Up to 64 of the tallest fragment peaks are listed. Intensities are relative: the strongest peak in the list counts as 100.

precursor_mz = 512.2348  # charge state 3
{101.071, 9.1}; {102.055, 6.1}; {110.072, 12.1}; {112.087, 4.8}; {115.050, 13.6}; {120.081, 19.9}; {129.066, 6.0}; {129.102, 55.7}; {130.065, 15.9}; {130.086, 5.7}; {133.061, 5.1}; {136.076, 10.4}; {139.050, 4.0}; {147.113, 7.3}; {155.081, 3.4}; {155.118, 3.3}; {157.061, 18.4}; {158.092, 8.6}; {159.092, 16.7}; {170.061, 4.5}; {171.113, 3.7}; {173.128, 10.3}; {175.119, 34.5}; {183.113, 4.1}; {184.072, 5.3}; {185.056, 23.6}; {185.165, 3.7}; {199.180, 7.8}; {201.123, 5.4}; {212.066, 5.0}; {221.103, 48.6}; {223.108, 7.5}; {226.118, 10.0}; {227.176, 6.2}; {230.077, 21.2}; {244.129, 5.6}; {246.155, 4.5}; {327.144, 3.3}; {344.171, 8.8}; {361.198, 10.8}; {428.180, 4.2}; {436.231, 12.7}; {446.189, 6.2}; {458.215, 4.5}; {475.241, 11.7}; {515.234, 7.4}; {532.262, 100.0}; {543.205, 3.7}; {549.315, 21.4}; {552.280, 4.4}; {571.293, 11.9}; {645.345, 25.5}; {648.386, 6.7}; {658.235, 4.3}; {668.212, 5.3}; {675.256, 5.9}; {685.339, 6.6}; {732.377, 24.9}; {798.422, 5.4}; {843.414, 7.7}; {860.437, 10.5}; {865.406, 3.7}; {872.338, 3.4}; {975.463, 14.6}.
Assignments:
- 101.07: immonium Q
- 112.09: immonium R-NH3
- 158.09: y1-NH3
- 159.09: immonium W
- 171.11: int. LG
- 173.13: int. SL-CO
- 175.12: y1
- 183.11: int. SL-H2O
- 201.12: int. SL
- 212.07: b2-H2O
- 230.08: b2
- 244.13: int. DK
- 344.17: y2-NH3
- 361.20: y2
- 446.19: int. N[+0.9840]SDK
- 458.22: y3-NH3
- 475.24: y3
- 515.23: y4-NH3
- 532.26: y4
- 543.21: b5-NH3
- 552.28: y9 2+
- 645.35: y5
- 658.24: b6-NH3
- 675.26: b6
- 732.38: y6
- 843.41: y7-NH3
- 860.44: y7
- 872.34: b8-H2O
- 975.46: y8
Suggested sequence: NN[+0.9840]SDKDQSLGNWR, 0.85 or N[+0.9840]NSDKDQSLGNWR, 0.15
The site of the modification is ambiguous.
Modifications: deamidation on N2
Precursor mass error: +1.2 ppm
Share of listed intensity explained: 50%

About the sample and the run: Taxonomy: Homo sapiens. Recorded for this sample: material: peripheral blood mononuclear cells; treatment: untreated control; extract: nuclear proteins; method: Q Exactive LC-MS/MS. Peptides were produced with trypsin as the protease. Ions fragmented via HCD.